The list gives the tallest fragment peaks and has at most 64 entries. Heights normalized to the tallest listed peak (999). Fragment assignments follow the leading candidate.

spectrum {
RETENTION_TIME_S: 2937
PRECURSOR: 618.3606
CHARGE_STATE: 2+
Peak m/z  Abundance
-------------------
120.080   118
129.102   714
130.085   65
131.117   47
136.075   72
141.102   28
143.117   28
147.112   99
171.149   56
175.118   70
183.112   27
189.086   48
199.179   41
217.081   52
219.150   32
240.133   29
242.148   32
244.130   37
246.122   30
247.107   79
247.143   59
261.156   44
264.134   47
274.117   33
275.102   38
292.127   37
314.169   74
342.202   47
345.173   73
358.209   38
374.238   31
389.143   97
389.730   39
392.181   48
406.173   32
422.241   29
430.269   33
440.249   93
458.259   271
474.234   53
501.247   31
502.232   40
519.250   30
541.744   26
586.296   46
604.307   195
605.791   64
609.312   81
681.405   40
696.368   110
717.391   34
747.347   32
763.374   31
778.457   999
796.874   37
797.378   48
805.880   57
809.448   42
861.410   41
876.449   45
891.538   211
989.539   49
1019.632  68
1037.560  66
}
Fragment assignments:
y1 +R: 175.118
y5: 681.405
y6 +P: 778.457
y6 2+: 389.730
y7 +L: 891.538
y8 +K: 1019.632
b2 +SE: 217.081
b3 +K: 345.173
b4 +L: 458.259
b4-H2O: 440.249
a2: 189.086
LPF internal: 358.209
immonium F: 120.080
Putative IDs: {"SEKLPFIVFR": "99%"}
Modified residues: none | Elemental formula: C60H94N14O14 | Share of listed intensity explained: 40% | Backbone bonds with an ion: 5 of 9 | Taxon: Caenorhabditis elegans | Observed mass: 1234.707 Da | Order not shown by the fragments: S1-E2, F6-F9

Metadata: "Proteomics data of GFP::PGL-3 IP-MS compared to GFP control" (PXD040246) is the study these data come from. Sampled organism(s): Caenorhabditis elegans. The sample: material: embryos; treatment: heat stress (26 °C); extract: GFP-Trap immunoprecipitation. The proteins had been digested by trypsin. Fragment spectra were generated by HCD and measured on Orbitrap Exploris 480.